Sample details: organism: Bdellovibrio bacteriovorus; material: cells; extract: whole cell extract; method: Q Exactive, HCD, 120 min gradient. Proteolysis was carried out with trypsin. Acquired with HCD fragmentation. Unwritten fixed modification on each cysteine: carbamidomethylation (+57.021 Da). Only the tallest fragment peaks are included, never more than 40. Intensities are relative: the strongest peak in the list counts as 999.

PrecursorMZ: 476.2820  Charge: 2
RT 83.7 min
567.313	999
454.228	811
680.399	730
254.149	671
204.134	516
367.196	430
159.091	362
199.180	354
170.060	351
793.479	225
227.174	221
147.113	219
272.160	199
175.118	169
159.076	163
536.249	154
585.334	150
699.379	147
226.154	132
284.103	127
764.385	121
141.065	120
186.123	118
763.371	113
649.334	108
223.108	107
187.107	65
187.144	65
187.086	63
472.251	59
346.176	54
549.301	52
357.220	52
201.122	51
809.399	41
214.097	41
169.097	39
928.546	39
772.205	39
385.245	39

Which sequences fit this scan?
GTLLISYGK (confidence 0.90)

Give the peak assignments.
b2-18 = 141.065, y1 = 147.113, b2 = 159.076, y2-18 = 186.123, y2-17 = 187.107, internal-LL-28 = 199.180, internal-IS = 201.122, y2 = 204.134, internal-LL = 227.174, b3-18 = 254.149, b3 = 272.160, y3 = 367.196, b4 = 385.245, y4 = 454.228, y5-18 = 549.301, y5 = 567.313, y6 = 680.399, y7 = 793.479

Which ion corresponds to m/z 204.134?
The ion observed at m/z 204.134 is y2. It represents the last 2 residues (GK), charge 1+.

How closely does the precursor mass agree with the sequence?
Referenced to the computed m/z of 476.2791, the error is +6.1 ppm.